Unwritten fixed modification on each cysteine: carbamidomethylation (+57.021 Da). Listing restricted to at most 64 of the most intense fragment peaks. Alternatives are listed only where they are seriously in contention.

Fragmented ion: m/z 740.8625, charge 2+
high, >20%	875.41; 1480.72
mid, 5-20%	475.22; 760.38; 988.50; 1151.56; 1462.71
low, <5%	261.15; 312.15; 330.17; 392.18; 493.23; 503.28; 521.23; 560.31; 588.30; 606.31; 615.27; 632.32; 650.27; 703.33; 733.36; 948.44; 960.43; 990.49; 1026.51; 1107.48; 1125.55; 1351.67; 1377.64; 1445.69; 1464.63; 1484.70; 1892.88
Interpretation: EK[Lactyl]YIDQEELNK
Confidence: strong, 90%
Mods: lactylation on K2
Molecular formula: C64H101N15O25
Calculated monoisotopic mass: 1479.7093 Da
Cleavages seen: 9 of 10
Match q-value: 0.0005
Residues whose order the peaks leave open: N10-K11
Ion assignments: precursor 1480.72 | y7 875.41 | y9 1151.56 | b3-H2O 475.22 | y8 988.50 | y6 760.38 | b4 606.31 | b4-H2O 588.30 | b2-H2O 312.15 | b2 330.17 | b5-H2O 703.33 | y5 632.32 | y4 503.28 | y10 1351.67 | b3 493.23 | int. YID 392.18 | b8 1107.48 | b7-H2O 960.43 | y2 261.15

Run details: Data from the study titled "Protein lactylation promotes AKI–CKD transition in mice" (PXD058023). The sample originates from Mus musculus. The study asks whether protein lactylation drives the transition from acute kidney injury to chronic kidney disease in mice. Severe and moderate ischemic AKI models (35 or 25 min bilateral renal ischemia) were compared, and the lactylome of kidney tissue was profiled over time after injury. Recorded for this sample: material: kidney. Proteins were proteolysed with trypsin. Mass spectrometer used: timsTOF Pro. Note that fragments of known charge are reported as if singly charged.